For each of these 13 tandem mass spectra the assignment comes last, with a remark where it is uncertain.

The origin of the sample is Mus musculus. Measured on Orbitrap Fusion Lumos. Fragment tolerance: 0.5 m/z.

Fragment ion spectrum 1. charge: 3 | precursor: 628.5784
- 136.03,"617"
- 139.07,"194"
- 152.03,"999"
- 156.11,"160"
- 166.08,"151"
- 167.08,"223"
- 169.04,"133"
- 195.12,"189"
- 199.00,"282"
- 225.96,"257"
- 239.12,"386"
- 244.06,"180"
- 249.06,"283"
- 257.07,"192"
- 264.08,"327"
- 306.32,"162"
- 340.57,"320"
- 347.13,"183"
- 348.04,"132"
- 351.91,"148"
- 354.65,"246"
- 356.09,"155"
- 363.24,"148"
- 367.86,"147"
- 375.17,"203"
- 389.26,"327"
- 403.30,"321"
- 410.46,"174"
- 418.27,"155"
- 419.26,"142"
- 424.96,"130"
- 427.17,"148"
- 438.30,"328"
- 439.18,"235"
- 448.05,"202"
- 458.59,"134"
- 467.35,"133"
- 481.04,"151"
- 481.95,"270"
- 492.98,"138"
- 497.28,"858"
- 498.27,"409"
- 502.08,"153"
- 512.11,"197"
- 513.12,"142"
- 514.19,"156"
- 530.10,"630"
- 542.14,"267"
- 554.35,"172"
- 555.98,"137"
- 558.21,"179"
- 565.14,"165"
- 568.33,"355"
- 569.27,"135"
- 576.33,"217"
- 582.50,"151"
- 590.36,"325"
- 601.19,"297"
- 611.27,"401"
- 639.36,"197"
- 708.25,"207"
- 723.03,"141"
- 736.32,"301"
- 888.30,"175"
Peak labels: y4 (497.28); y5 (568.33); y6 (639.36); y7 (736.32); b2 (244.06); b4 (438.30); y8-H3PO4++ (403.30); y13-H3PO4++ or y12++ (723.03); y5 13C (569.27)
Peptide matches: {"ENPPS[Phospho]PPT[Phospho]S[Phospho]PAAPQPR at M+1": 0.99}
Calculated mass: 1881.7101 Da | Backbone bonds with an ion: 6 of 15 | Taxon: Mus musculus

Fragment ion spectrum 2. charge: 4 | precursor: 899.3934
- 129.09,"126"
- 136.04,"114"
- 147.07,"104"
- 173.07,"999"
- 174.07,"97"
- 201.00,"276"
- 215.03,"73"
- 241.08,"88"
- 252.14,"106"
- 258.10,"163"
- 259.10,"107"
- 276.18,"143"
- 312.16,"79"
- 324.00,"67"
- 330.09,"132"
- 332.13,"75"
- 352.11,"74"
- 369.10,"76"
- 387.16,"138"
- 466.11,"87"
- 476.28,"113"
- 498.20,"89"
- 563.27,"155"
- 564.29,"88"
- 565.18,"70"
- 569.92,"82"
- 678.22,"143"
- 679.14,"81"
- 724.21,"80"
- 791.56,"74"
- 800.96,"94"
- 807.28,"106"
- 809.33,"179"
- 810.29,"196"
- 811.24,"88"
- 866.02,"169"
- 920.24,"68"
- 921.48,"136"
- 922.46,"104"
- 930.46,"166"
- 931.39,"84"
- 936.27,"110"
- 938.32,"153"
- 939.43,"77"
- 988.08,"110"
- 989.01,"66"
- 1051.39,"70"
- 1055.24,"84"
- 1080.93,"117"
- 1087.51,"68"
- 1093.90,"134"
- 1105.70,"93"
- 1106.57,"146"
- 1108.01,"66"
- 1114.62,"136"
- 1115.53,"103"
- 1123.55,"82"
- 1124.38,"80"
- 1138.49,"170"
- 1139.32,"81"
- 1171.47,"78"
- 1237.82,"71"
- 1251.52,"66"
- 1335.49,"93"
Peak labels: y1 (147.07); y2 (276.18); y4 (476.28); y5 (563.27); y6 (678.22); y7 (807.28); y8 (920.24); y14++ (809.33); y15++ (866.02); y16++ (930.46); y17++ (988.08); b2 (201.00); b3 (330.09); b7 (810.29); b10 (1138.49); b10++ (569.92); b11 (1251.52); y1-H2O (129.09); y2-H2O (258.10); y3-H2O (387.16); y16-H2O++ (921.48); y20-H3PO4++ (1123.55); b3-H2O (312.16); a2 (173.07); y6 13C (679.14); b7 13C (811.24); b10 13C (1139.32)
Peptide matches: {"SLEETLHNVDLSS[Phospho]DDELPRDEEALEDSAEEK": 0.55, "SLEETLHNVDLS[Phospho]SDDELPRDEEALEDSAEEK": 0.45}
Taxon: Mus musculus

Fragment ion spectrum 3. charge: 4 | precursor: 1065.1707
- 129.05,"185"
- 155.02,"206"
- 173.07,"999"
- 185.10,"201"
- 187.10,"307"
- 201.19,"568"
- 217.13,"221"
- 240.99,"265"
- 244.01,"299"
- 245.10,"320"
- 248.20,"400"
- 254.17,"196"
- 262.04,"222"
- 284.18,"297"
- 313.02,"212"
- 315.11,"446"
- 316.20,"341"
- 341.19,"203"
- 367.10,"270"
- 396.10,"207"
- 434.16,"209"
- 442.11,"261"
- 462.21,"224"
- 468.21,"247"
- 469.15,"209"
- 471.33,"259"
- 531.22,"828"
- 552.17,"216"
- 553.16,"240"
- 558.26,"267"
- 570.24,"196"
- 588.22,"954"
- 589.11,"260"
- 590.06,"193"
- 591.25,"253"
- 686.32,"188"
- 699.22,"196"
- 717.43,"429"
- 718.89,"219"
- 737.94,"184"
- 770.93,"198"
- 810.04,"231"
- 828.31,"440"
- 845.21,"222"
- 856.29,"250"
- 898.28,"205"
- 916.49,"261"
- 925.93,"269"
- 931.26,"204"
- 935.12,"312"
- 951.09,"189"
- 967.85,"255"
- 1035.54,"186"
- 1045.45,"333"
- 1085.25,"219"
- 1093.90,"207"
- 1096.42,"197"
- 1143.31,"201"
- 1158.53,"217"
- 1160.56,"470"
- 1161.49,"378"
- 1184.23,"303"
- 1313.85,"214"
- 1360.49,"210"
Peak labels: none made
Peptide matches: no confident match

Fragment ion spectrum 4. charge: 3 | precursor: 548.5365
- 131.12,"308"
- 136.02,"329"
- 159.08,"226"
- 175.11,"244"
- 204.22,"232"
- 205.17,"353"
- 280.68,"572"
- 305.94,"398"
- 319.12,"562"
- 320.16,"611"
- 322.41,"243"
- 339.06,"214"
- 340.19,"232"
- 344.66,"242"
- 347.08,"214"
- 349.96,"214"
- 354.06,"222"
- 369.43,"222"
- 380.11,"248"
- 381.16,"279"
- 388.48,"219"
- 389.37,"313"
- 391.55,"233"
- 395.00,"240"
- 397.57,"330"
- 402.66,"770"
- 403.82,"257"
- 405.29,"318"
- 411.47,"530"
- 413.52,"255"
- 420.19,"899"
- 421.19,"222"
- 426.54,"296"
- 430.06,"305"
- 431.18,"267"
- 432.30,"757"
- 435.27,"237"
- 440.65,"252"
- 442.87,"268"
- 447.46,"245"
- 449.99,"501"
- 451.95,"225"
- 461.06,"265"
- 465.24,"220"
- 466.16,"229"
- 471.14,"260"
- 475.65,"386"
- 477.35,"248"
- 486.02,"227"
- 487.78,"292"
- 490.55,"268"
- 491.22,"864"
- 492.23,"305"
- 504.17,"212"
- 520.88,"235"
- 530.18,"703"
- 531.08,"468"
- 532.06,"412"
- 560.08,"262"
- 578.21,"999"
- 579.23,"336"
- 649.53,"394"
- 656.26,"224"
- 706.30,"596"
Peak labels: none made
Peptide matches: none found

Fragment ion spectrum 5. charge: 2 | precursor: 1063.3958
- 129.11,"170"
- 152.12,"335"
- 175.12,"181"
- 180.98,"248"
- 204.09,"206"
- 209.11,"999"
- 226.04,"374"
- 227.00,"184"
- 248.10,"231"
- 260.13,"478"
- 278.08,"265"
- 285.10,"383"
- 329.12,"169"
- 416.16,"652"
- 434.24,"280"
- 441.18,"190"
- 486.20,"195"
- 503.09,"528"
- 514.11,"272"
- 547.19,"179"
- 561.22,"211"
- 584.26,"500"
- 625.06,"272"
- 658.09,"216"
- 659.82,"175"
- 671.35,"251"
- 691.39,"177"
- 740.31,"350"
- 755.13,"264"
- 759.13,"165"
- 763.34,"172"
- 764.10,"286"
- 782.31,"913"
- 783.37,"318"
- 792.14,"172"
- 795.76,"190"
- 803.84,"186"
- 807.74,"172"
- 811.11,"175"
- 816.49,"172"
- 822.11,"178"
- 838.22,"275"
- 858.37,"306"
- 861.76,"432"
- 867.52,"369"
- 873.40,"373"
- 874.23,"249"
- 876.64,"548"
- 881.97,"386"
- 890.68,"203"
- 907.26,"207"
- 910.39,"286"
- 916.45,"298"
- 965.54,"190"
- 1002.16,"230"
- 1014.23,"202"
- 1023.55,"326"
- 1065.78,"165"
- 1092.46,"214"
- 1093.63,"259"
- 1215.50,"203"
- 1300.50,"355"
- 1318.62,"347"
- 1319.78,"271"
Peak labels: y1 (175.12); y4 (416.16); y6 (584.26); y8 (782.31); y9 (910.39); y10 (1023.55); b2 (209.11); y13-H3PO4 (1318.62); y13-H3PO4++ (659.82); b3-H3PO4 (278.08); b7-H3PO4 (838.22); a2 (180.98); y8 13C (783.37); y13-H3PO4 13C (1319.78)
Peptide matches: {"HAS[Phospho]S[Phospho]S[Phospho]PES[Phospho]LKPTPAPGSR": 0.99}
Calculated mass: 2124.7721 Da | Backbone bonds with an ion: 7 of 17 | Taxon: Mus musculus

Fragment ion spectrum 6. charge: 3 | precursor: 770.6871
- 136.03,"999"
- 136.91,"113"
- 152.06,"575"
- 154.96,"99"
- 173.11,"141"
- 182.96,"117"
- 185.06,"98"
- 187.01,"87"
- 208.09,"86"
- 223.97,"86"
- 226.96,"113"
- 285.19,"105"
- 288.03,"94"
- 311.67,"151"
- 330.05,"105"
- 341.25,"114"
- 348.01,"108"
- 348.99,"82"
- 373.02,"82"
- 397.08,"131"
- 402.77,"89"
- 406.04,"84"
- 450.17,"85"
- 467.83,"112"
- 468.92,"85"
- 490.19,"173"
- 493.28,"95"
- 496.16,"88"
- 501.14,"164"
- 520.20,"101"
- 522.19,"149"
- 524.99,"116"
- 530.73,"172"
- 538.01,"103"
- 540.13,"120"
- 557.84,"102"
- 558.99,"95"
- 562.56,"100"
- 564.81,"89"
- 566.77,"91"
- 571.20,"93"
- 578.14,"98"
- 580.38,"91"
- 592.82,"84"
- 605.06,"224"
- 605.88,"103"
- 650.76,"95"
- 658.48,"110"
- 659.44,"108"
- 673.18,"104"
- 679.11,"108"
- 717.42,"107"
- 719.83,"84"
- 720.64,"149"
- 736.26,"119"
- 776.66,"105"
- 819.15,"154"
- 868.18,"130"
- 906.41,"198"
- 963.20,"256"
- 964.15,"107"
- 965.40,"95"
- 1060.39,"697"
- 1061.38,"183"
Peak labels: none made
Peptide matches: no peptide assigned

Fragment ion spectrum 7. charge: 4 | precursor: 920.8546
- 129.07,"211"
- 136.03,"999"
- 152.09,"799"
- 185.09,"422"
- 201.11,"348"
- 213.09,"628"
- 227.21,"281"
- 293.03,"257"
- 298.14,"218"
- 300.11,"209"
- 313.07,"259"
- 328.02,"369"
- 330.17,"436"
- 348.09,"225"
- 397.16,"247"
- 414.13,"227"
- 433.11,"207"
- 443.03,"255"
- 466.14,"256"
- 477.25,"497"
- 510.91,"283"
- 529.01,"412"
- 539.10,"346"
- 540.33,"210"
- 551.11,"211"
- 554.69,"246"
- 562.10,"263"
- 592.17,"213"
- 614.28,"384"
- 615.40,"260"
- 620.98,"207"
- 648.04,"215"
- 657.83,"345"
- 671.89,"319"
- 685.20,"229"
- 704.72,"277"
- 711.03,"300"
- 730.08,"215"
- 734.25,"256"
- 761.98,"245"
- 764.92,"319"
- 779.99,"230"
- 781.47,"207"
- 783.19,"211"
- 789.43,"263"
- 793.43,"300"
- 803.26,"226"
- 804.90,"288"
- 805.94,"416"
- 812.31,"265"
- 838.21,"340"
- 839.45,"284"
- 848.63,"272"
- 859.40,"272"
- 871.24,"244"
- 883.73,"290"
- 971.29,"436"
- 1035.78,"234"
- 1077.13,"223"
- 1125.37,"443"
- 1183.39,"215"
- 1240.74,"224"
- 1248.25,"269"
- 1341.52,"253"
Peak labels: none made
Peptide matches: no confident match

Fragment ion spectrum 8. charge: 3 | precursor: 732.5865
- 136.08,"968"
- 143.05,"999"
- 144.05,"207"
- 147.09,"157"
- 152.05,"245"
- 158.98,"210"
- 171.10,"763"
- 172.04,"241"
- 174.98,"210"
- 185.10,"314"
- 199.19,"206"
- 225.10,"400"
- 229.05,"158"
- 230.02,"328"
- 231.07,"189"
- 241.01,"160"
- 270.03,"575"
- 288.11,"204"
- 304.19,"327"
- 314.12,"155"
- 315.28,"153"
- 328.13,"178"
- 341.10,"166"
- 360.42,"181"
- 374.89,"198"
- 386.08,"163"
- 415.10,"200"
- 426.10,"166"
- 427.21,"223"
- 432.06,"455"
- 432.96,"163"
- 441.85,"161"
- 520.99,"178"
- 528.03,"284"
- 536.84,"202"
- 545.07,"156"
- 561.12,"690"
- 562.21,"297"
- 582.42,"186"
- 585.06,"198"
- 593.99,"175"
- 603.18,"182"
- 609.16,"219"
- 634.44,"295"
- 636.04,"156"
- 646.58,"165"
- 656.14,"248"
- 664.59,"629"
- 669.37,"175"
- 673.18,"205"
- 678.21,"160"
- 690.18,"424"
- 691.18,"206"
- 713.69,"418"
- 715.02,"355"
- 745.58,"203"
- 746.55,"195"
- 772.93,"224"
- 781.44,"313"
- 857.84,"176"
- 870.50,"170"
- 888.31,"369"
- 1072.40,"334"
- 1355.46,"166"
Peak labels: y1 (174.98); y2 (304.19); y3 (432.06); y4 (561.12); y5 (690.18); y9++ (634.44); b3 (270.03); b4 (341.10); y3-NH3 (415.10); y5-NH3 (673.18); y7-H3PO4 (888.31); a2 (143.05); b2 or b4++ (171.10); imm. Y (136.08); y3 13C (432.96); y4 13C (562.21); y5 13C (691.18)
Peptide matches: {"GLVAAYS[Phospho]GES[Phospho]DS[Phospho]EEEQER": 0.60, "GLVAAY[Phospho]S[Phospho]GESDS[Phospho]EEEQER": 0.20, "GLVAAY[Phospho]SGES[Phospho]DS[Phospho]EEEQER": 0.10}
Taxon: Mus musculus

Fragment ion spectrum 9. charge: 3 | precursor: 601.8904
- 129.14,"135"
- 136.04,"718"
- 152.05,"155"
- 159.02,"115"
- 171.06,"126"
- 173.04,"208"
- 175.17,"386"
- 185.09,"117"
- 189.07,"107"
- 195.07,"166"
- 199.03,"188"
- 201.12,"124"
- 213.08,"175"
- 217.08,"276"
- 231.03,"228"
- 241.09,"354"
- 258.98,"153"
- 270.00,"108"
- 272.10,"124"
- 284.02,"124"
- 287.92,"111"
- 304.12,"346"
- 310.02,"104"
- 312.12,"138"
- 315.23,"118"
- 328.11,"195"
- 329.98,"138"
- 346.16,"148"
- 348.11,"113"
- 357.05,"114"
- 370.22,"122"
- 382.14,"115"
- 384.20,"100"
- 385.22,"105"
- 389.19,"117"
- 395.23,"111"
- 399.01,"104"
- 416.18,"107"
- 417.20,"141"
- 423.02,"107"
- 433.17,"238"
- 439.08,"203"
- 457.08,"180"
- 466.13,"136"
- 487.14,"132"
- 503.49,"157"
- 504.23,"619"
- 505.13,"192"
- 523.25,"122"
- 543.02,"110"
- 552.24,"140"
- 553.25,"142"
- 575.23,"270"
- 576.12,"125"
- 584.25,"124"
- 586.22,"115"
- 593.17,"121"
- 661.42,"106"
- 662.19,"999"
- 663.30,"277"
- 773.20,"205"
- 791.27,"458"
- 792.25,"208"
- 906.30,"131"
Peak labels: y1 (175.17); y2 (304.12); y3 (433.17); y3++ (217.08); y4 (504.23); y5 (575.23); y6 (662.19); y7 (791.27); b2 (258.98); b3 (346.16); y3-NH3 (416.18); y4-NH3 (487.14); b2-H2O (241.09); b3-H2O (328.11); b4-H2O (457.08); a2 (231.03); y14++ or y7-H2O (773.20); y4 13C (505.13); y5 13C (576.12); y6 13C (663.30); y7 13C (792.25)
Peptide matches: {"EESEEGNS[Phospho]AESAAEER": 0.98}
Calculated mass: 1802.6480 Da | Backbone bonds with an ion: 9 of 15 | Taxon: Mus musculus

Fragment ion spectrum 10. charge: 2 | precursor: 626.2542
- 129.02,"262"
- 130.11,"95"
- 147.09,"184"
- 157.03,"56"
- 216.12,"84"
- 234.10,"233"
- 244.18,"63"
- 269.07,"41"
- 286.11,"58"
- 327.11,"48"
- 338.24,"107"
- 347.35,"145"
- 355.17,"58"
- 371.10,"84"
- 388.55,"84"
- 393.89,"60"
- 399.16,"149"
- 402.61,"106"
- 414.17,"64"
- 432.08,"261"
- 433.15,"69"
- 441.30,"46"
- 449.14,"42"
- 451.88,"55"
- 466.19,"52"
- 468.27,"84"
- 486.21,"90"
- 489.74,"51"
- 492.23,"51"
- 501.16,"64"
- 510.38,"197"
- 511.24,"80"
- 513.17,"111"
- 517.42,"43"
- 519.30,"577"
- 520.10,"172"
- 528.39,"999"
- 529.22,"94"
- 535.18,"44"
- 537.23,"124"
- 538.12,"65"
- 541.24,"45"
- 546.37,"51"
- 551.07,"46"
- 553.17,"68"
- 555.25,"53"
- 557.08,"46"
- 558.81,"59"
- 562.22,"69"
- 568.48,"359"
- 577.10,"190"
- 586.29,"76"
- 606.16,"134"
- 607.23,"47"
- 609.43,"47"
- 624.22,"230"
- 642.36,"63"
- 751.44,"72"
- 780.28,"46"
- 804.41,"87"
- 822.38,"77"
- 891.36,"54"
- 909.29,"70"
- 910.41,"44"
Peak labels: y1 (147.09); y2 (234.10); y4 (432.08); b2 (286.11); b3 (399.16); b4 (486.21); y2-H2O (216.12); y4-H2O (414.17); y5-H3PO4 (501.16); b2-NH3 (269.07); b4-H2O (468.27); b5-H3PO4 (555.25); a3 (371.10); a1 or y1-H2O (129.02); y4 13C (433.15)
Peptide matches: {"REISS[Phospho]S[Phospho]PTSK": 0.75, "REISS[Phospho]SPT[Phospho]SK": 0.10, "REIS[Phospho]SS[Phospho]PTSK": 0.05}
Taxon: Mus musculus

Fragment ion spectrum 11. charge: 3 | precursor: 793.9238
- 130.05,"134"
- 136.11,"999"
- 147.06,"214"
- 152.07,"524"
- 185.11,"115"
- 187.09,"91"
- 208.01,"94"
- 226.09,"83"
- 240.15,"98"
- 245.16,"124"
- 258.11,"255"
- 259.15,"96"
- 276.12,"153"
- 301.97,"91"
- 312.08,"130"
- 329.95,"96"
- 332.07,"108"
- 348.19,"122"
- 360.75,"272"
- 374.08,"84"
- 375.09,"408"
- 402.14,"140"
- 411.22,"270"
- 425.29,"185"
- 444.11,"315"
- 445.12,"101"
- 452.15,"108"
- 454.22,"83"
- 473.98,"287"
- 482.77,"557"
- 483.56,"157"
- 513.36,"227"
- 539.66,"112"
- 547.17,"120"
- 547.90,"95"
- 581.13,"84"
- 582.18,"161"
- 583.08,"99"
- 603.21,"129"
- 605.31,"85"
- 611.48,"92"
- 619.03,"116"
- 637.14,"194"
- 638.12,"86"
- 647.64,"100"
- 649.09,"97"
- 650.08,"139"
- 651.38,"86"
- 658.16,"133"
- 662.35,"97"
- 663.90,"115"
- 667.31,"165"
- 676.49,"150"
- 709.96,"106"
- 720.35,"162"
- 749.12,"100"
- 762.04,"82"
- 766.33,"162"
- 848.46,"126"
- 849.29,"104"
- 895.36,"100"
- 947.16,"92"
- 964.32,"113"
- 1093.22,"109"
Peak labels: y1 (147.06); y2 (276.12); y3 (375.09); y5 (637.14); y6 (766.33); y7 (895.36); y1-NH3 (130.05); y2-H2O (258.11); b2-H3PO4 (240.15); imm. Y (136.11); y5 13C (638.12)
Peptide matches: {"RT[Phospho]ADSS[Phospho]S[Phospho]S[Phospho]EDEEEYVVEK": 0.50, "RTADS[Phospho]S[Phospho]S[Phospho]S[Phospho]EDEEEYVVEK": 0.25, "RT[Phospho]ADS[Phospho]S[Phospho]S[Phospho]SEDEEEYVVEK": 0.05, "RT[Phospho]ADS[Phospho]SS[Phospho]S[Phospho]EDEEEYVVEK": 0.05}
Taxon: Mus musculus

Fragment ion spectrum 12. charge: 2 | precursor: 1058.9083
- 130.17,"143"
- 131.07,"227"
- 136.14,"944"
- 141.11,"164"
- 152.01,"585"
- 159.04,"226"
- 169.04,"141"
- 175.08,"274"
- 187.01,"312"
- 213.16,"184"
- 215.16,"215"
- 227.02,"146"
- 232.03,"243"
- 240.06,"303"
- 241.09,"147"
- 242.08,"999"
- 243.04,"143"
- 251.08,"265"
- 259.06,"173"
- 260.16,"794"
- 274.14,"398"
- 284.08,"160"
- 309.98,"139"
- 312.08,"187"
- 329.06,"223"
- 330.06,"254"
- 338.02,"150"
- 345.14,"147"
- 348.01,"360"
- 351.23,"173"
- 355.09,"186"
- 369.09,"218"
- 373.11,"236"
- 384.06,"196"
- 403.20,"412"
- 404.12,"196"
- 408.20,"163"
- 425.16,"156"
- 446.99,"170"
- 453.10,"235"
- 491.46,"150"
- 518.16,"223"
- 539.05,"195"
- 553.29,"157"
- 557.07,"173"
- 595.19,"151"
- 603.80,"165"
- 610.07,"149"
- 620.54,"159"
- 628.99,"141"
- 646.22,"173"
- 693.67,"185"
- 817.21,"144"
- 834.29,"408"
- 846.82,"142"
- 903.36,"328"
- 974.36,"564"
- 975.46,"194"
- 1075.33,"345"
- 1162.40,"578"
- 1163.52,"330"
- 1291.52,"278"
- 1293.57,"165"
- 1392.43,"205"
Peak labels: y1 (175.08); y2 (274.14); y3 (403.20); y4 (518.16); y5 (646.22); y7 (834.29); b2 (159.04); b3 (260.16); b4 (373.11); y7-NH3 (817.21); y8-H3PO4 (903.36); y9-H3PO4 (974.36); y10-H3PO4 (1075.33); y11-H3PO4 (1162.40); y12-H3PO4 (1291.52); b2-H2O (141.11); b3-H2O (242.08); b4-H2O (355.09); a2 (131.07); a3 (232.03); a4 (345.14); y9-H3PO4 13C (975.46); y11-H3PO4 13C (1163.52)
Peptide matches: {"SATLSS[Phospho]TESTAS[Phospho]GMQDEVR": 0.45, "SATLS[Phospho]STESTAS[Phospho]GMQDEVR": 0.35, "SATLSST[Phospho]ESTAS[Phospho]GMQDEVR": 0.10}
Taxon: Mus musculus

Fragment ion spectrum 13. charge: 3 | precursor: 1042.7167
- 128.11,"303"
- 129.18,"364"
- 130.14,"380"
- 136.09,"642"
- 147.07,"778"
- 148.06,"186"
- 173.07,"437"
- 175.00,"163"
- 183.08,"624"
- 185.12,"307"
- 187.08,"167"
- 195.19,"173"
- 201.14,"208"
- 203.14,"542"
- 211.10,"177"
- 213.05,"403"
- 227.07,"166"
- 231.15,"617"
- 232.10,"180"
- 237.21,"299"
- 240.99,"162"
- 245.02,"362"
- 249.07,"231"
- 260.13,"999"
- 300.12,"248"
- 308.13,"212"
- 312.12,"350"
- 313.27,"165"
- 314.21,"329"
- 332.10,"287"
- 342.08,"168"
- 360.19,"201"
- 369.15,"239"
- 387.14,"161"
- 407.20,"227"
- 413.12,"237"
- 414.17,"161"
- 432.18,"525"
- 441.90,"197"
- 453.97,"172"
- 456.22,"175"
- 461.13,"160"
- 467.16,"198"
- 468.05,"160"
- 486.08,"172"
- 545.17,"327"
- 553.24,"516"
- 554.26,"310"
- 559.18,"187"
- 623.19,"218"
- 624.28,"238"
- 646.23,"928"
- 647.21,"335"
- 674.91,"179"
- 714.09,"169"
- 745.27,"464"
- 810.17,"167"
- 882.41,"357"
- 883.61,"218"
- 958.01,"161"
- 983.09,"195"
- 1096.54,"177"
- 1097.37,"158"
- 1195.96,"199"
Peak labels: none made
Peptide matches: unidentified